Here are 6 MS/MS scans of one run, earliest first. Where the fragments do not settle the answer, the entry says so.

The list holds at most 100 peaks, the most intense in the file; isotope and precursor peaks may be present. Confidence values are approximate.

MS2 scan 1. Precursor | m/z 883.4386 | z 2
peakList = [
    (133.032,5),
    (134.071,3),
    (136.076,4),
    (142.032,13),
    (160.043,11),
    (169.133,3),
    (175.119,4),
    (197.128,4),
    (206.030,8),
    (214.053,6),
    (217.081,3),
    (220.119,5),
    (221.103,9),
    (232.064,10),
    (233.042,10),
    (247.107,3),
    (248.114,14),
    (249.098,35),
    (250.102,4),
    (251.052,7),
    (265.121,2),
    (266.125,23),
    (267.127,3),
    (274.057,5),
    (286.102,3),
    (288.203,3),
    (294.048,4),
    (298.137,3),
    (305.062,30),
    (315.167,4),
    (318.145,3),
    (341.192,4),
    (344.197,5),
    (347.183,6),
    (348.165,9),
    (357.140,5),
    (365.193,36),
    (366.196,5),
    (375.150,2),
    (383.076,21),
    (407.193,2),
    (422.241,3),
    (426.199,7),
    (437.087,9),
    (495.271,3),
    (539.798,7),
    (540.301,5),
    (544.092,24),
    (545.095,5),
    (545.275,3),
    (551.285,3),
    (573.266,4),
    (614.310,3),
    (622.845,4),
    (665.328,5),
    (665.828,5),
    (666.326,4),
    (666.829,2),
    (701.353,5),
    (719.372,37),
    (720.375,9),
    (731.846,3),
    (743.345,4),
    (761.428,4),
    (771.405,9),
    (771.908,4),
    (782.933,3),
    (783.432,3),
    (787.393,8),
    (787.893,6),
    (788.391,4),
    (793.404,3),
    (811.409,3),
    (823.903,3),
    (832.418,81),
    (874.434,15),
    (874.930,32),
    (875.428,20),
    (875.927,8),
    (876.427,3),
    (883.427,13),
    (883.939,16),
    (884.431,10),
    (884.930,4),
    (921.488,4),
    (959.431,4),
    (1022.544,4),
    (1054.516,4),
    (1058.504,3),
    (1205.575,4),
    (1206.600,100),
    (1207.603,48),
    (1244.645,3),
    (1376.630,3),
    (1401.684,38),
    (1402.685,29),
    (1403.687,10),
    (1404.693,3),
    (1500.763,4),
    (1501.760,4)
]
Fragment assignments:
* 341.192 = y3 +GHK
* 959.431 = y8
* 1058.504 = y9 +V
* 1205.575 = y10 +F
* 1401.684 = y12 +PV
* 701.353 = y12++
* 1500.763 = y13 +V
* 266.125 = b2 +QH
* 365.193 = b3 +V
* 248.114 = b2-H2O
* 249.098 = b2-NH3
* 347.183 = b3-H2O
* 348.165 = b3-NH3
* 874.434 = precursor-H2O++
* 874.930 = precursor-NH3++
* 344.197 = internal PVF
* 250.102 = b2-NH3 M+1
* 267.127 = b2 M+1
* 366.196 = b3 M+1
* 875.428 = precursor-NH3++ M+1
* 875.927 = precursor-NH3++ M+2
* 876.427 = precursor-NH3++ M+3
* 1402.685 = y12 M+1
* 1403.687 = y12 M+2
* 1404.693 = y12 M+3
* 1501.760 = y13 M+1
Assignment: QHVPVFVSDEM(+57.02)VGHK - 0.50 or QHVPVFVSD(+57.02)EMVGHK - 0.10 or QHVPVFVSDE(+57.02)MVGHK - 0.10 or other - 0.30

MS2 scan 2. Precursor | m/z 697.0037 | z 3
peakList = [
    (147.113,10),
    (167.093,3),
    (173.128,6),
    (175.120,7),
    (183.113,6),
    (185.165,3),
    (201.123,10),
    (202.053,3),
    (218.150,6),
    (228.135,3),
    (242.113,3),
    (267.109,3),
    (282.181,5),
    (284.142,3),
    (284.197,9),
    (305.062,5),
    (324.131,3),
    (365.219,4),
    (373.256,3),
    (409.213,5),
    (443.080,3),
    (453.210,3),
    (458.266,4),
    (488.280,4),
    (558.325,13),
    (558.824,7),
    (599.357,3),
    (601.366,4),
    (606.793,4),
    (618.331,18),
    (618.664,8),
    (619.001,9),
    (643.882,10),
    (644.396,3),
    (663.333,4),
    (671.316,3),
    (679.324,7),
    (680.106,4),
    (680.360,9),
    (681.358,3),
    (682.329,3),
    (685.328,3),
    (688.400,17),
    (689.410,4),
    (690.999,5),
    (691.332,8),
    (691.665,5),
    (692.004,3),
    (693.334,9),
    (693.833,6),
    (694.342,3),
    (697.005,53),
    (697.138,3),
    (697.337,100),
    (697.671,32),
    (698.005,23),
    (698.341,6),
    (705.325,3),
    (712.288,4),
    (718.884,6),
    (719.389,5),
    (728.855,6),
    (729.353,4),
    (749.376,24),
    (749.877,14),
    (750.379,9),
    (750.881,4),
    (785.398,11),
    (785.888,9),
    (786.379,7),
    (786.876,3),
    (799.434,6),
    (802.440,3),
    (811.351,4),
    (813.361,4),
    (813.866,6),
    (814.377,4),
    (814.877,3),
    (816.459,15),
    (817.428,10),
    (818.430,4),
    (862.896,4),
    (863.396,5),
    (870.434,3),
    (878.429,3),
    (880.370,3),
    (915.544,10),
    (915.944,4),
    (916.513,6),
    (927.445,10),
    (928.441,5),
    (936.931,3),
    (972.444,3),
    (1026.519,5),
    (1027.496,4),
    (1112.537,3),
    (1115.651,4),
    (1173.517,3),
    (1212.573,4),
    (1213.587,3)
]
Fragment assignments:
* 147.113 = y1 +K
* 218.150 = y2 +A
* 365.219 = y3 +F
* 183.113 = y3++
* 680.360 = y6 +SEV
* 817.428 = y7 +H
* 409.213 = y7++
* 712.288 = b6
* 811.351 = b7 +V
* 1173.517 = b10 +SFQ
* 705.325 = b12++ +VH
* 813.361 = b14++ +SE
* 862.896 = b15++ +V
* 201.123 = y2-NH3
* 663.333 = y6-NH3
* 878.429 = y15-NH3++
* 242.113 = b2-H2O
* 880.370 = b8-H2O
* 690.999 = precursor-H2O+++
* 691.332 = precursor-NH3+++
* 697.005 = precursor+++
* 324.131 = internal GEH
* 453.210 = internal HEVS
* 681.358 = y6 M+1
* 691.665 = precursor-NH3+++ M+1
* 692.004 = precursor-NH3+++ M+2
* 697.337 = precursor+++ M+1
* 697.671 = precursor+++ M+2
* 698.005 = precursor+++ M+3
* 813.866 = b14++ M+1
* 818.430 = y7 M+1
* 863.396 = b15++ M+1
Assignment: (+57.02)-TTGEHEVSFQVHSEVFAK - 0.35 or TTGEH(+57.02)EVSFQVHSEVFAK - 0.25 or TTGE(+57.02)HEVSFQVHSEVFAK - 0.10 or other - 0.30

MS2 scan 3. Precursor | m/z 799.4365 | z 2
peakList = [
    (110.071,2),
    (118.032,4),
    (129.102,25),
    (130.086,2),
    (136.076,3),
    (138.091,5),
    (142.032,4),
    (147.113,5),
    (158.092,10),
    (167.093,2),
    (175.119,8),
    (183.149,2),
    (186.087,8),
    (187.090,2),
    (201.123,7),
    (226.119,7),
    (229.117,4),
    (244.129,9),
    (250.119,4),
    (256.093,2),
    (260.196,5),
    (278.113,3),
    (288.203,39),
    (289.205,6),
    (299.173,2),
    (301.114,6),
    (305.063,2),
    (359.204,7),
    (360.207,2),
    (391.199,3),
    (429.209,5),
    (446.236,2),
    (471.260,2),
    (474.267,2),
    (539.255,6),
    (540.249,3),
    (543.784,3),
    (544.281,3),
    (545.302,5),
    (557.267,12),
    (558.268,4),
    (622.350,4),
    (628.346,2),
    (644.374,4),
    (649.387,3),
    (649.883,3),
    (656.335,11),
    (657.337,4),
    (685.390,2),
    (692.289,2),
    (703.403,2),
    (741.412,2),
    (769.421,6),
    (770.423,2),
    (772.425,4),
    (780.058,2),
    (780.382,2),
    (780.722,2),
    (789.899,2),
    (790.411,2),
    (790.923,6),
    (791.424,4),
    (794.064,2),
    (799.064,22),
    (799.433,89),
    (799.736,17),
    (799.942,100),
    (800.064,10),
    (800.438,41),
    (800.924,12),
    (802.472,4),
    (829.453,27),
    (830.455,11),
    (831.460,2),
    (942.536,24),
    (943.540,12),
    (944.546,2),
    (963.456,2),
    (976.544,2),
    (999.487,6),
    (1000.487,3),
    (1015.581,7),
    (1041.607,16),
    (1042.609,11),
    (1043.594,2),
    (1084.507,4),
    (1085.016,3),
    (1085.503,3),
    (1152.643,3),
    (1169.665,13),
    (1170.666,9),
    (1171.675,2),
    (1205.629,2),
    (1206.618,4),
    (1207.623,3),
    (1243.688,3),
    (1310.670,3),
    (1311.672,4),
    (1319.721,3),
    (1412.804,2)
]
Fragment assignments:
* 175.119 = y1 +R
* 288.203 = y2 +L
* 474.267 = y4 +AD
* 545.302 = y5 +A
* 644.374 = y6 +V
* 772.425 = y7 +Q
* 829.453 = y8 +G
* 942.536 = y9 +I
* 1041.607 = y10 +V
* 1169.665 = y11 +Q
* 649.387 = y12++ +K
* 186.087 = b2 +(+57.02)-GA
* 301.114 = b3 +D
* 429.209 = b4 +K
* 557.267 = b5 +Q
* 656.335 = b6 +V
* 769.421 = b7 +I
* 1310.670 = b13
* 1152.643 = y11-NH3
* 539.255 = b5-H2O
* 158.092 = a2
* 628.346 = a6
* 790.923 = precursor-NH3++
* 799.433 = precursor++
* 201.123 = internal DL-CO
* 229.117 = internal DL
* 244.129 = internal DK
* 299.173 = internal IGQ
* 471.260 = internal DKQV
* 187.090 = b2 M+1
* 289.205 = y2 M+1
* 558.268 = b5 M+1
* 649.883 = y12++ M+1
* 657.337 = b6 M+1
* 770.423 = b7 M+1
* 791.424 = precursor-NH3++ M+1
* 799.942 = precursor++ M+1
* 800.438 = precursor++ M+2
* 830.455 = y8 M+1
* 831.460 = y8 M+2
* 943.540 = y9 M+1
* 944.546 = y9 M+2
* 1042.609 = y10 M+1
* 1170.666 = y11 M+1
* 1171.675 = y11 M+2
* 1311.672 = b13 M+1
Assignment: (+57.02)-GADKQVIGQVAADLR - 0.75 or other - 0.25

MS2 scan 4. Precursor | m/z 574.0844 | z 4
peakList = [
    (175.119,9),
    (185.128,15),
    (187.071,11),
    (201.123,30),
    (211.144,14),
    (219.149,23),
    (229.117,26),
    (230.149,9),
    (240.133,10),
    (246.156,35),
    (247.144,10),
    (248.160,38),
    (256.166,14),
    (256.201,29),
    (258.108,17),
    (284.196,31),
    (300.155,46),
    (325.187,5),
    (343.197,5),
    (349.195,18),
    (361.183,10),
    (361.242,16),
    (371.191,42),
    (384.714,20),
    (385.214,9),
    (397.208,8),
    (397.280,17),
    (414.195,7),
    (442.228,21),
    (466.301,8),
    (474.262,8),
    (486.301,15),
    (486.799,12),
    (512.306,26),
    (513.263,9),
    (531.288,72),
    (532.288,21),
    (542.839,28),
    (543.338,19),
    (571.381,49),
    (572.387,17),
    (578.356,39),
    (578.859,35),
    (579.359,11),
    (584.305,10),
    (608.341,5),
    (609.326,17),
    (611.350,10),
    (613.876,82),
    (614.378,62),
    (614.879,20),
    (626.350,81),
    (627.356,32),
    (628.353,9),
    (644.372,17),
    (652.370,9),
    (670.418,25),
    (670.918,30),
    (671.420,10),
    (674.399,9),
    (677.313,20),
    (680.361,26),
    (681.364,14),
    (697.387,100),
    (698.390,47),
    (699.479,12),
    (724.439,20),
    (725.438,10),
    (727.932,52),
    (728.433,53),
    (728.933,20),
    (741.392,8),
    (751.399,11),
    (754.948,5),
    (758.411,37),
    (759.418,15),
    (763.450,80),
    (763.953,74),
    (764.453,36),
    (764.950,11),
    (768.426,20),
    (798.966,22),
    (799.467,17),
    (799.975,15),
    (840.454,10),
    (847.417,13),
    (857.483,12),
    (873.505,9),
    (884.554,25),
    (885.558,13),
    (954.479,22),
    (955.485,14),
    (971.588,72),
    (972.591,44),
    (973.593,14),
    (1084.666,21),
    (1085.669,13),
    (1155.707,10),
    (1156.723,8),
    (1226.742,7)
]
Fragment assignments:
* 248.160 = y2 +TK
* 361.242 = y3 +I
* 571.381 = y5 +PL
* 699.479 = y6 +K
* 884.554 = y8 +GQ
* 971.588 = y9 +S
* 486.301 = y9++
* 1084.666 = y10 +I
* 542.839 = y10++
* 1155.707 = y11 +A
* 578.356 = y11++
* 1226.742 = y12 +A
* 613.876 = y12++
* 670.418 = y13++ +L
* 727.932 = y14++ +D
* 763.450 = y15++ +A
* 798.966 = y16++ +A
* 284.196 = b2 +K(+42.01)L
* 397.280 = b3 +L
* 512.306 = b4 +D
* 626.350 = b5 +N
* 697.387 = b6 +A
* 349.195 = b6++
* 768.426 = b7 +A
* 384.714 = b7++
* 954.479 = b9 +AD
* 230.149 = y2-H2O
* 608.341 = b5-H2O
* 609.326 = b5-NH3
* 680.361 = b6-NH3
* 751.399 = b7-NH3
* 256.201 = a2
* 185.128 = internal LA
* 187.071 = internal AD
* 201.123 = internal IS
* 211.144 = internal PL
* 229.117 = internal LD
* 256.166 = internal LAA
* 258.108 = internal AAD
* 300.155 = internal ADL
* 343.197 = internal AAIS
* 371.191 = internal AADL
* 414.195 = internal LDNA
* 385.214 = b7++ M+1
* 486.799 = y9++ M+1
* 543.338 = y10++ M+1
* 572.387 = y5 M+1
* 578.859 = y11++ M+1
* 579.359 = y11++ M+2
* 614.378 = y12++ M+1
* 614.879 = y12++ M+2
* 627.356 = b5 M+1
* 670.918 = y13++ M+1
* 671.420 = y13++ M+2
* 681.364 = b6-NH3 M+1
* 698.390 = b6 M+1
* 728.433 = y14++ M+1
* 728.933 = y14++ M+2
* 763.953 = y15++ M+1
* 764.453 = y15++ M+2
* 764.950 = y15++ M+3
* 799.467 = y16++ M+1
* 799.975 = y16++ M+2
* 885.558 = y8 M+1
* 955.485 = b9 M+1
* 972.591 = y9 M+1
* 973.593 = y9 M+2
* 1085.669 = y10 M+1
Assignment: K(+42.01)LLDNAAADLAAISGQKPLITK - 0.90
Mods: acetylation on K1
Monoisotopic mass: 2292.3053 Da
Share of listed intensity explained: 80%
Order not fixed by the main ion series: K1-L2, G15-Q16, P18-L19, T21-K22

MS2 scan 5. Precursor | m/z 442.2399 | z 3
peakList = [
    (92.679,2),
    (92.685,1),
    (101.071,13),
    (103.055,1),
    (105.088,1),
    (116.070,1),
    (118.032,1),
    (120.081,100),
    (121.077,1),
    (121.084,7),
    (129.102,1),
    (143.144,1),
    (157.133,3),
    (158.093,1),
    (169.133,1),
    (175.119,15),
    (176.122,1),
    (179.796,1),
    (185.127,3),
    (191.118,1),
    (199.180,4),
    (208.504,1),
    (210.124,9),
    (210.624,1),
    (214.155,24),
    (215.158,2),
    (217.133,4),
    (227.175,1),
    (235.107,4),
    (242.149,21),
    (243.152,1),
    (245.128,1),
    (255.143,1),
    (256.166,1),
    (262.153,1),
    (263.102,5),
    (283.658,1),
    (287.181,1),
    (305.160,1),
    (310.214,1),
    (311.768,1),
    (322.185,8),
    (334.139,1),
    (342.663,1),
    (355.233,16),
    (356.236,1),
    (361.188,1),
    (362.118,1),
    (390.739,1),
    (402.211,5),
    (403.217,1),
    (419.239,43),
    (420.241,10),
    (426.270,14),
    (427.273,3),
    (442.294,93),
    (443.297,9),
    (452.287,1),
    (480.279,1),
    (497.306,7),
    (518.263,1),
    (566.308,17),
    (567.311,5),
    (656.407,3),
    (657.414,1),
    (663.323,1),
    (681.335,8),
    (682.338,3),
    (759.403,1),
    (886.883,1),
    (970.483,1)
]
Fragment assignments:
* 175.119 = y1 +R
* 322.185 = y2 +F
* 419.239 = y3 +P
* 210.124 = y3++
* 566.308 = y4 +F
* 283.658 = y4++
* 681.335 = y5 +D
* 970.483 = y8 +AAF
* 242.149 = b2 +(+57.02)-AL
* 355.233 = b3 +L
* 426.270 = b4 +A
* 497.306 = b5 +A
* 759.403 = b7 +FD
* 158.093 = y1-NH3
* 305.160 = y2-NH3
* 402.211 = y3-NH3
* 663.323 = y5-H2O
* 101.071 = a1
* 214.155 = a2
* 157.133 = internal LA-CO
* 185.127 = internal LA
* 199.180 = internal LL-CO
* 217.133 = internal FP-CO
* 227.175 = internal LL
* 235.107 = internal FD-CO
* 245.128 = internal FP
* 256.166 = internal LAA
* 263.102 = internal FD
* 334.139 = internal AFD
* 120.081 = imm. F
* 121.084 = imm. F M+1
* 176.122 = y1 M+1
* 210.624 = y3++ M+1
* 215.158 = a2 M+1
* 243.152 = b2 M+1
* 356.236 = b3 M+1
* 403.217 = y3-NH3 M+1
* 420.241 = y3 M+1
* 427.273 = b4 M+1
* 567.311 = y4 M+1
* 682.338 = y5 M+1
Assignment: (+57.02)-ALLAAFDFPFR - 0.75 or other - 0.25

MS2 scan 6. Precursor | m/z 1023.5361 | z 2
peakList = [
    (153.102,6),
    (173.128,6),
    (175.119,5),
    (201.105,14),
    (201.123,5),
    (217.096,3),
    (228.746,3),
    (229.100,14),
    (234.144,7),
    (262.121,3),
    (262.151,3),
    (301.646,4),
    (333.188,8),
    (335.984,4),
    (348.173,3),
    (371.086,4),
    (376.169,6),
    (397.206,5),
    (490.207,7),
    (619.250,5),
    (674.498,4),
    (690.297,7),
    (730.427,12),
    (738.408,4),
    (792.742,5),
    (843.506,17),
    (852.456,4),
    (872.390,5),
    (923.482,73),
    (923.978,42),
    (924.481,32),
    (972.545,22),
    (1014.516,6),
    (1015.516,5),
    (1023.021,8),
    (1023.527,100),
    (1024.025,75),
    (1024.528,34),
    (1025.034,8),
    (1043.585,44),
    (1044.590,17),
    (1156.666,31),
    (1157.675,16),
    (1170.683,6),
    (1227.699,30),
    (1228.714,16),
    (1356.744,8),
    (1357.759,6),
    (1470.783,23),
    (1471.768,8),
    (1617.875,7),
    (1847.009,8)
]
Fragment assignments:
* 175.119 = y1 +R
* 262.151 = y2 +S
* 333.188 = y3 +A
* 730.427 = y6 +NK(+42.01)I
* 843.506 = y7 +L
* 972.545 = y8 +E
* 1043.585 = y9 +A
* 1156.666 = y10 +L
* 1227.699 = y11 +A
* 1356.744 = y12 +E
* 1470.783 = y13 +N
* 1617.875 = y14 +F
* 923.482 = y16++ +PM
* 201.123 = b2 +TV
* 872.390 = b8-H2O
* 173.128 = a2
* 201.105 = internal PM-CO
* 229.100 = internal PM
* 376.169 = internal PMF
* 619.250 = internal PMFNE
* 923.978 = y16++ M+1
* 924.481 = y16++ M+2
* 1044.590 = y9 M+1
* 1157.675 = y10 M+1
Assignment: TVPMFNEALAELNK(+42.01)IASR - 0.90
Mods: acetylation on K14
Monoisotopic mass: 2045.0616 Da
Share of listed intensity explained: 56%
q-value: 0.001
Order not fixed by the main ion series: T1-V2, P3-M4, N13-I15

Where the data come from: Experimental condition: method: data-dependent acquisition. Protease used: trypsin. Ions fragmented via HCD.